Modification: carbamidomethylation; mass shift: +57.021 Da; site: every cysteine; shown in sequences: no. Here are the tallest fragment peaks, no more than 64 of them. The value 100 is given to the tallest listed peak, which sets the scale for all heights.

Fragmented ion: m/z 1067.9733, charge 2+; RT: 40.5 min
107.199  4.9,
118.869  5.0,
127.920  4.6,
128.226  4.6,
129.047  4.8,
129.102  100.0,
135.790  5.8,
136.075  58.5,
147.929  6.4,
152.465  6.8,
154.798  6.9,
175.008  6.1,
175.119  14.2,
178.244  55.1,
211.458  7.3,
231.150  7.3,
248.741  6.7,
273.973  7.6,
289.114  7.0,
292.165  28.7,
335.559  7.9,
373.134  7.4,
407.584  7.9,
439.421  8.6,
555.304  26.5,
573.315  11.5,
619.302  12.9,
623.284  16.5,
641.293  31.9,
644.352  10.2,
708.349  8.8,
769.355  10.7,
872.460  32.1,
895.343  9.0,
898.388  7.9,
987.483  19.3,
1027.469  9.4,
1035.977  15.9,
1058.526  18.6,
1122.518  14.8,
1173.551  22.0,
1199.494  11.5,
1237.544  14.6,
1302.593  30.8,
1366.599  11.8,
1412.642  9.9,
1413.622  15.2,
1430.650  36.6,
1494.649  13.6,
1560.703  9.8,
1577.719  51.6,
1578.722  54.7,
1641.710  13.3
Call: DSYKFQEDADEVAW(+15.99)LM(+15.99)R
Confidence in the match: 0.70
Precursor neutral mass: 2133.932 Da
Annotated peaks: Y immonium 136.075, y1+ 175.119, internal-QED 373.134, y4-CH4SO+ 573.315, y4-H2O+ 619.302, b5-H2O+ 623.284, b5+ 641.293, y5-CH4SO+ 644.352, y5+ 708.349, b6+ 769.355, y7-CH4SO+ 872.460, b7+ 898.388, y8-CH4SO+ 987.483, prec-CH4SO++ 1035.977, y9-CH4SO+ 1058.526, y9+ 1122.518, y10-CH4SO+ 1173.551, b10+ 1199.494, y10+ 1237.544, y11-CH4SO+ 1302.593, y11+ 1366.599, y12-CH4SO+ 1430.650, y12+ 1494.649, y13-CH4SO+ 1577.719, y13-CH4SO+ isotope 1578.722, y13+ 1641.710

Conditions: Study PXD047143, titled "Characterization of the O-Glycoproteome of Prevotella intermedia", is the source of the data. Species sampled: Prevotella intermedia ATCC 25611 = DSM 20706. Experimental condition: strain: ATCC 25611. Proteins were digested with trypsin. The instrument was Orbitrap Fusion Lumos.